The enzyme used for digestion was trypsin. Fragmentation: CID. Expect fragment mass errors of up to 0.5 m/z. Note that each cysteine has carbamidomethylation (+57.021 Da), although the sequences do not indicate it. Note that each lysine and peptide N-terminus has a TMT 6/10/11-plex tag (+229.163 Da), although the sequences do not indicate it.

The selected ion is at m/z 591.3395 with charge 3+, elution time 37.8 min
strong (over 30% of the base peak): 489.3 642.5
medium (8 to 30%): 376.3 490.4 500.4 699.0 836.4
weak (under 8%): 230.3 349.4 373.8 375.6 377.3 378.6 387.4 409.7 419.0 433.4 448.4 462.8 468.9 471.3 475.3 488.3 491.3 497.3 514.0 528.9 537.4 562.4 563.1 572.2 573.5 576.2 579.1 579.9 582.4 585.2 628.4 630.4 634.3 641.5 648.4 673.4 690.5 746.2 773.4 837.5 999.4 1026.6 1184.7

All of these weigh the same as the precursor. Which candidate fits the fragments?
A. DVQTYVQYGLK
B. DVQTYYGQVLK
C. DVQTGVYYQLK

Option B. Per candidate, the matched b and y ions number 8 for A, 10 for B and 4 for C.

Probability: 99%
Matched peaks: 376.3 -> y1; 377.3 -> y1 iso1; 409.7 -> b5-18^2; 489.3 -> y2; 490.4 -> y2 iso1; 500.4 -> b6^2; 528.9 -> b7^2; 642.5 -> b9^2; 699.0 -> b10^2; 836.4 -> b5; 837.5 -> b5 iso1; 999.4 -> b6